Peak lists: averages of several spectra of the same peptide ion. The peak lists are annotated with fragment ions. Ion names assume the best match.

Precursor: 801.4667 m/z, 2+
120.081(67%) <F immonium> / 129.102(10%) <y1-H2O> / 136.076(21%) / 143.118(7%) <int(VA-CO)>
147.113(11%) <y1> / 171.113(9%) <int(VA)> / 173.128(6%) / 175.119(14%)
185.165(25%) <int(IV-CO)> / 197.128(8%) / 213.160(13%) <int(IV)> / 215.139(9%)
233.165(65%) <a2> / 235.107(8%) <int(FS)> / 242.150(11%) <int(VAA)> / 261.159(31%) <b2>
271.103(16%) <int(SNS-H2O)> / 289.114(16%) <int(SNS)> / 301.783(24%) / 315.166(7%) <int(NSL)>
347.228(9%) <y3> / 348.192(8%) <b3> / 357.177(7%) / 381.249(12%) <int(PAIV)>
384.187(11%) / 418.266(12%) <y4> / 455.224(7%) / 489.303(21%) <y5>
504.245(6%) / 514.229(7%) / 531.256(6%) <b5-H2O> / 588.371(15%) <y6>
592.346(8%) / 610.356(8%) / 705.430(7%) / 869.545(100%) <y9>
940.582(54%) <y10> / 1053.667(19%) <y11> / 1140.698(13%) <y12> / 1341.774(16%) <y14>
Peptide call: LFSNSLAPAIVAASIK, very high
Mods: none; Intensity explained: 80%; Bonds covered: 11 of 15; Source protein: 2-amino-3-ketobutyrate coenzyme A ligase (kbl, P0AB77); Taxon: Escherichia coli

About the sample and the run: The sample was sourced from Escherichia coli. Fragmentation used: HCD.